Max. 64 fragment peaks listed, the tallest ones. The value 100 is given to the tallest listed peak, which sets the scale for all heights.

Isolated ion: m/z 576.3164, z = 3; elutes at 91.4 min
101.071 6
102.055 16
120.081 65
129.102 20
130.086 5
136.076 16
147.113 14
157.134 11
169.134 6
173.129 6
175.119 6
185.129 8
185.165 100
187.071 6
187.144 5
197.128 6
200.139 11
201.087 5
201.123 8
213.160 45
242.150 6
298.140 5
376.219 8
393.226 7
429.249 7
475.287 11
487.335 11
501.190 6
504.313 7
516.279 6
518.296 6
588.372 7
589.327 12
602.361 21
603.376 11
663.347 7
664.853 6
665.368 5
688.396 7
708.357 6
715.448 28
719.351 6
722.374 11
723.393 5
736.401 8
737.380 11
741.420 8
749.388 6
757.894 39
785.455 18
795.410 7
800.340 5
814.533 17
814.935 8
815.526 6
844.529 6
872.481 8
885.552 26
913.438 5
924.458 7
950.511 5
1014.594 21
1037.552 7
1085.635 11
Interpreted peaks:
y1 +K 147.113
y4 +AIR 487.335
y5 +D 602.361
y6 +I 715.448
y8 +AV 885.552
y9 +E 1014.594
y10 +A 1085.635
y13 2+ +DEN 722.374
y14 2+ +A 757.894
b2 +VL 213.160
y1-H2O 129.102
y1-NH3 130.086
y3-NH3 2+ 200.139
y14-NH3 2+ 749.388
a2 185.165
internal LA-CO 157.134
internal LA 185.129
internal AD 187.071
internal AE 201.087
immonium E 102.055
Best candidate: VLADENAEAVIDAIRK (99%)
Modified residues: none
Chemical formula: C74H127N21O26
Error: +0.7 ppm
Bond coverage: 9 of 15
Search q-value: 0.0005
Cleavage: one end was not made by the enzyme
Residues whose order the peaks leave open: V1-L2, D4-N6, A9-V10, A13-R15

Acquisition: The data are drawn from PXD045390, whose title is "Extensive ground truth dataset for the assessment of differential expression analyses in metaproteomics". Digested with trypsin. Note that the data were acquired on Orbitrap Exploris 480 with HCD fragmentation.